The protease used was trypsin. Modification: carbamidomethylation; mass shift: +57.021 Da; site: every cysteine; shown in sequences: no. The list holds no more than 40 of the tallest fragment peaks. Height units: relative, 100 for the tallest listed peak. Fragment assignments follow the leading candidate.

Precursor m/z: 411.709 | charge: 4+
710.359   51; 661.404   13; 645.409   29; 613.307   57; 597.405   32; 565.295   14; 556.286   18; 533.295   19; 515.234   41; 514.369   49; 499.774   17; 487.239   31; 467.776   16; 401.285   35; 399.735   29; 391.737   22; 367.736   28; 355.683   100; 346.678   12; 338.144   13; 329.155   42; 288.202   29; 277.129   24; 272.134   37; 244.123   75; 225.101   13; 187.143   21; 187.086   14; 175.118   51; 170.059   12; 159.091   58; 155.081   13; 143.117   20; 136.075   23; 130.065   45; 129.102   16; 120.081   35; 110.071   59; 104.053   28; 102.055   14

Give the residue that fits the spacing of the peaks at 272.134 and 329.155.
The spacing of 57.021 matches glycine (G), whose residue mass is 57.021.

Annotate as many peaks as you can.
175.118  y1+ +R
288.202  y2+ +L
401.285  y3+ +I
514.369  y4+ +L
661.404  y5+ +M(+15.99)
399.735  y6++ +H
499.774  y8++ +AE
565.295  y9++ +M
272.134  b2+ +RD
329.155  b3+ +G
515.234  b4+ +W
597.405  y5-CH4SO+
367.736  y6-CH4SO++
467.776  y8-CH4SO++
533.295  y9-CH4SO++
556.286  y9-H2O++
487.239  a4+
338.144  int AEH
102.055  immonium E
104.053  immonium M
110.071  immonium H
159.091  immonium W

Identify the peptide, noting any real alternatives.
RDGWMAEHM(+15.99)LILR
Posterior probability: 90%
Competing matches: RDGWM(+15.99)AEHMLILR (5%)